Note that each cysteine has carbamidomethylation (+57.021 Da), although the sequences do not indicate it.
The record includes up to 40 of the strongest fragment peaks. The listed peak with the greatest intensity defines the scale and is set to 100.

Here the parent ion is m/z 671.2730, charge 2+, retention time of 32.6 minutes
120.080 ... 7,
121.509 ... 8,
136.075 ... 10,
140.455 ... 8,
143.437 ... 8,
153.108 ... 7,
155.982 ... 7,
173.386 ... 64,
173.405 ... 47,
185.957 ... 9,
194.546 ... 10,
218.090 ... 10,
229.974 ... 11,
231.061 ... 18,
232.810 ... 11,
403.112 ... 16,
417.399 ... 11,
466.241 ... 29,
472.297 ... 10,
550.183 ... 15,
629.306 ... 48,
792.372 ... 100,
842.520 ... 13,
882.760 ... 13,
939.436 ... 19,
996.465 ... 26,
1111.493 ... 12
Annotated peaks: y(4) 466.241, y(5) 629.306, y(6) 792.372, y(7) 939.436, y(8) 996.465, y(9) 1111.493, b(2) 231.061, b(4) 403.112, b(5) 550.183, F immonium 120.080, Y immonium 136.075
Proposed sequence: DDDGFYYYAGR (prob. 99%)
Modifications: none
Formula: C61H76N14O21
Monoisotopic mass: 1340.5309 Da
Mass error: +0.4 ppm
Matched intensity: 55%
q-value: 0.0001
Protein: Benzoate--CoA ligase (bclA, A0A0D8FXU4)
Position in protein: 412-422
Residues whose order the peaks leave open: Y8-R11

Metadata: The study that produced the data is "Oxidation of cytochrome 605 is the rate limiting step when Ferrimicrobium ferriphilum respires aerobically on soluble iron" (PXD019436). Organism: Ferrimicrobium acidiphilum DSM 19497. Conditions of this sample: run type: fraction series; strain: DSM 19497; material: cells; fraction: basic reverse phase fraction 05. The protease here was trypsin. Spectra from Orbitrap Fusion, fragmentation method HCD.